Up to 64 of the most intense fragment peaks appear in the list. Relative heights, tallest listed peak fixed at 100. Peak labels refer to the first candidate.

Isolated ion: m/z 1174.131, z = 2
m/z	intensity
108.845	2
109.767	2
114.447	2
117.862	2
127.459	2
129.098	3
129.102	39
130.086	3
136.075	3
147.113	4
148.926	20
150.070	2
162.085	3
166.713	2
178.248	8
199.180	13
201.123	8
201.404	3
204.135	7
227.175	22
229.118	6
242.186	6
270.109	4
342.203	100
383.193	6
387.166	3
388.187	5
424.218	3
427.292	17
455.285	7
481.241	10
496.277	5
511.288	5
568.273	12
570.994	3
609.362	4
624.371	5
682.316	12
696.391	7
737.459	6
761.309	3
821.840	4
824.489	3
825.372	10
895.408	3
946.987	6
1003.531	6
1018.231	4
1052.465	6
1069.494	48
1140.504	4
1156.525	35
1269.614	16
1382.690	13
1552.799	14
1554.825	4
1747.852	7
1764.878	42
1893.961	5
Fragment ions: 129.102 = y1-H2O | 130.086 = y1-NH3 | 136.075 = immonium Y | 147.113 = y1 | 199.180 = a2 | 201.123 = internal LS | 204.135 = y2 | 227.175 = b2 | 229.118 = internal ID | 242.186 = internal IK | 270.109 = internal PDG | 342.203 = b3 | 383.193 = internal PDGL | 388.187 = internal PFE(me) | 424.218 = y4 | 427.292 = a4 | 455.285 = b4 | 481.241 = y5 | 496.277 = internal PDGLL | 568.273 = y6 | 609.362 = internal PDGLLL | 682.316 = y7 | 825.372 = y8 | 946.987 = y18++ | 1003.531 = y19++ | 1052.465 = y10-NH3 | 1069.494 = y10 | 1156.525 = y11 | 1269.614 = y12 | 1382.690 = y13 | 1552.799 = y15 | 1747.852 = y17-NH3 | 1764.878 = y17
Likeliest peptide: IIDIKPDGLLLSPFE(me)NSGGYGK
Conf.: good
Close rivals: none close
PTMs: methylation on E15
Calculated monoisotopic mass: 2346.2471 Da
Matched intensity: 82%
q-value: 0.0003
Observed mass: 2346.247 Da
Order not shown by the fragments: P6-D7, G8-L9, P13-F14, G19-Y20

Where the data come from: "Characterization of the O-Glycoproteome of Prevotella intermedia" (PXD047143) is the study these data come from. Organism of origin: Prevotella intermedia ATCC 25611 = DSM 20706. Sample details: strain: ATCC 25611. Digestion enzyme: trypsin. MS instrument: Orbitrap Fusion Lumos.